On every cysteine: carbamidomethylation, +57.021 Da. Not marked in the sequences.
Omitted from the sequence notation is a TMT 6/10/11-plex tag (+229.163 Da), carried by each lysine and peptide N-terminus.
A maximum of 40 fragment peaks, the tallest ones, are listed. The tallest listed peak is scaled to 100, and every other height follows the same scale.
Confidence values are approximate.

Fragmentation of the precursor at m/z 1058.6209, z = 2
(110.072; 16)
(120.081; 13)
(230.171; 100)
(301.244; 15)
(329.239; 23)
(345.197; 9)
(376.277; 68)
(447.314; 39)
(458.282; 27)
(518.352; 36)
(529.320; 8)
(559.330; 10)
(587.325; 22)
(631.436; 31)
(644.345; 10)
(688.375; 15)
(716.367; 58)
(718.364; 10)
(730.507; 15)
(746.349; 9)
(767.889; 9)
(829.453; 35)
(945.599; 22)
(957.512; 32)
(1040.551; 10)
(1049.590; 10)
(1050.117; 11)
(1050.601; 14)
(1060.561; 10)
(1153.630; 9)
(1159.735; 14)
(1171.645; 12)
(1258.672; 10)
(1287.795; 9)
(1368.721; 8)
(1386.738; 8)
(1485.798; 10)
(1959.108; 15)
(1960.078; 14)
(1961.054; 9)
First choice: VEEEIQTLSQVLAAK (99%)
PTMs: only the fixed ones; Bond coverage: 13 of 14; Source protein: Tumor protein D52 (TPD52, P55327); Taxon: Homo sapiens; Measured neutral mass: 2115.227 Da; Residues the ladder does not order: T7-L8
Assignments: 376.277 -> y1, 447.314 -> y2, 518.352 -> y3, 631.436 -> y4, 730.507 -> y5, 945.599 -> y7, 1159.735 -> y9, 1287.795 -> y10, 329.239 -> b1, 458.282 -> b2, 587.325 -> b3, 716.367 -> b4, 829.453 -> b5, 957.512 -> b6, 1171.645 -> b8, 1258.672 -> b9, 1386.738 -> b10, 1485.798 -> b11, 1040.551 -> b7-H2O, 1153.630 -> b8-H2O, 1368.721 -> b10-H2O, 301.244 -> a1, 559.330 -> a3, 688.375 -> a4, 230.171 -> cleaved tag

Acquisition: The sample derives from Homo sapiens. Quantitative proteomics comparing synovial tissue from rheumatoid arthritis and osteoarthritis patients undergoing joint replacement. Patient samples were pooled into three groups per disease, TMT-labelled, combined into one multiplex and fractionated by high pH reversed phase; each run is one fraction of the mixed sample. Synovial tissue lysed in SDT buffer (SDS, Tris, DTT), trypsin digestion, TMT labelling, high pH reversed-phase fractionation into fractions, LC-MS/MS on Q Exactive. Experimental condition: run type: fraction series; material: synovial tissue; mixed groups: rheumatoid arthritis pools and osteoarthritis pools; extract: high pH reversed-phase peptide fraction. Protease for the digest: trypsin. Mass spectrometer: Q Exactive. Fragmentation method: HCD.